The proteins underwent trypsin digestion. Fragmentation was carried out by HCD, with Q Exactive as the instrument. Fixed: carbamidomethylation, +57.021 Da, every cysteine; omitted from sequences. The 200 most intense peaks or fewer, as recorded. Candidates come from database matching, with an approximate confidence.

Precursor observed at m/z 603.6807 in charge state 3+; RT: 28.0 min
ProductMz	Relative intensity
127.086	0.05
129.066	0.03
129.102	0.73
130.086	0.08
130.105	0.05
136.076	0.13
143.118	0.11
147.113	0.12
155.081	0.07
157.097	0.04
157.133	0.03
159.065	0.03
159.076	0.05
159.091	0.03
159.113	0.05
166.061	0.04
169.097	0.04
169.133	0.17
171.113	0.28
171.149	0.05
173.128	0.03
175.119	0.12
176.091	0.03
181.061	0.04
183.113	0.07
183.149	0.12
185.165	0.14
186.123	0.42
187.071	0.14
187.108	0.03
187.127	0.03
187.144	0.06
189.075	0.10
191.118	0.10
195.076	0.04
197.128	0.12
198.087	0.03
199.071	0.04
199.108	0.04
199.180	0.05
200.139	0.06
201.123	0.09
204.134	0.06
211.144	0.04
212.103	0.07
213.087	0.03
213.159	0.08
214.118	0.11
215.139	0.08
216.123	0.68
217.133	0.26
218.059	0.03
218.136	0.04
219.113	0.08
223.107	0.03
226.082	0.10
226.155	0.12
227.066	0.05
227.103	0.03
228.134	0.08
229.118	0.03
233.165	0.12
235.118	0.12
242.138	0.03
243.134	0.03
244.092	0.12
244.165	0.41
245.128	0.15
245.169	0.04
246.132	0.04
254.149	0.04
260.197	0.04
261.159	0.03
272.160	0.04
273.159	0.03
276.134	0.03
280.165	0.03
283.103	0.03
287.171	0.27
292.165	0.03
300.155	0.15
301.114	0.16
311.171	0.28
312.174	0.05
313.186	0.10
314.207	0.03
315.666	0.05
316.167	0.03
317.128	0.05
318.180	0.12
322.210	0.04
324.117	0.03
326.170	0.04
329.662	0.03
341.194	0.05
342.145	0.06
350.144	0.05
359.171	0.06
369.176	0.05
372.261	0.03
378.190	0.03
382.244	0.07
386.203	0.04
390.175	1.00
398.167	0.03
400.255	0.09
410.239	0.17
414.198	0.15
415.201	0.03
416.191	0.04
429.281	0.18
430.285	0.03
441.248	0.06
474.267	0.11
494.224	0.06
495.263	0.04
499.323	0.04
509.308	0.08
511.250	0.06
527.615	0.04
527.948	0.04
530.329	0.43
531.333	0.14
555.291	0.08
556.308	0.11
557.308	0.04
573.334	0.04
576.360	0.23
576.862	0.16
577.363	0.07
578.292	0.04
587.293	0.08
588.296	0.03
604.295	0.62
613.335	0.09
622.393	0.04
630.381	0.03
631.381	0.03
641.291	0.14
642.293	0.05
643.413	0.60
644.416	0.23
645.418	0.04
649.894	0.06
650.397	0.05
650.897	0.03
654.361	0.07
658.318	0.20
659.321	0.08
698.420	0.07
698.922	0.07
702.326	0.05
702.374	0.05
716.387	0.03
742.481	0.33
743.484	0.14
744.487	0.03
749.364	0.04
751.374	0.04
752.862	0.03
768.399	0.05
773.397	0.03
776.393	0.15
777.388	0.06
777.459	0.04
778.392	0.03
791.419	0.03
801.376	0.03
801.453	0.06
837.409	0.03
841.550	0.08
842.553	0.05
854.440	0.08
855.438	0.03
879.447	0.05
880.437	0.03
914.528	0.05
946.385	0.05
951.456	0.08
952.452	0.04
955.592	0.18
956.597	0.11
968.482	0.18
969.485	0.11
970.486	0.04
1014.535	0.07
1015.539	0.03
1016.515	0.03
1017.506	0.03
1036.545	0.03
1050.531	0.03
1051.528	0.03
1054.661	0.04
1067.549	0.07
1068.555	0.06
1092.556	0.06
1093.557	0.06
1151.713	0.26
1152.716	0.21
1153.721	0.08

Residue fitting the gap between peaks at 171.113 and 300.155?
Gap 129.042: glutamate (E), residue mass 129.043.

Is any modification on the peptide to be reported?
None to report.

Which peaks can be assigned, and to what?
y1-H2O at 129.10, y1-NH3 at 130.09, y1-H2O iso1 at 130.11, a2 at 143.12, y1 at 147.11, b2 at 171.11, y2-H2O at 226.16, y2 at 244.17, y2 iso1 at 245.17, a3 at 272.16, internal GEN-H2O at 283.10, internal TGK at 287.17, b3 at 300.16, internal GEN at 301.11, internal PVN at 311.17, internal PVN iso1 at 312.17, internal VNV at 313.19, internal VIT at 314.21, y6²⁺ at 322.21, internal NPF at 359.17, y3 at 372.26, a4 at 386.20, internal GENP at 398.17, internal ITGK at 400.26, internal PVNV at 410.24, b4 at 414.20, b4 iso1 at 415.20, y4 at 429.28, y4 iso1 at 430.29, internal PFPV at 441.25, b5-NH3 at 494.22, internal PVNVV at 509.31, b5 at 511.25, y5 at 530.33, y5 iso1 at 531.33, internal PFPVN at 555.29, y11²⁺ at 576.36, y11²⁺ iso1 at 576.86, y11²⁺ iso2 at 577.36, internal PVNVVI at 622.39, b6-NH3 at 641.29, b6-NH3 iso1 at 642.29, y6 at 643.41, y6 iso1 at 644.42, y6 iso2 at 645.42, y12²⁺ at 649.89, y12²⁺ iso1 at 650.40, y12²⁺ iso2 at 650.90, internal PFPVNV at 654.36, b6 at 658.32, b6 iso1 at 659.32, y13²⁺ at 698.42, y13²⁺ iso1 at 698.92, y7 at 742.48, y7 iso1 at 743.48, y7 iso2 at 744.49, b8-NH3 at 837.41, y8 at 841.55, y8 iso1 at 842.55, b8 at 854.44, b8 iso1 at 855.44, b9-NH3 at 951.46, b9-NH3 iso1 at 952.45, y9 at 955.59, y9 iso1 at 956.60, b9 at 968.48, b9 iso1 at 969.49, b9 iso2 at 970.49, b10-NH3 at 1050.53, b10-NH3 iso1 at 1051.53, y10 at 1054.66, b10 at 1067.55, b10 iso1 at 1068.56, y11 at 1151.71, y11 iso1 at 1152.72, y11 iso2 at 1153.72

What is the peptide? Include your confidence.
LGENPFPVNVVITGKPK
Chance of being right: 99%

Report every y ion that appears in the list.
y1, y2, y3, y4, y5, y6, y7, y8, y9, y10, y11, y12 and y13.

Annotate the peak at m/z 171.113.
m/z 171.113 is labelled b2, which refers to the first 2 residues (LG), charge 1+.

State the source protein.
YbbR family protein (Cthe_1165, A3DEL8, Acetivibrio thermocellus), residues 130 to 146.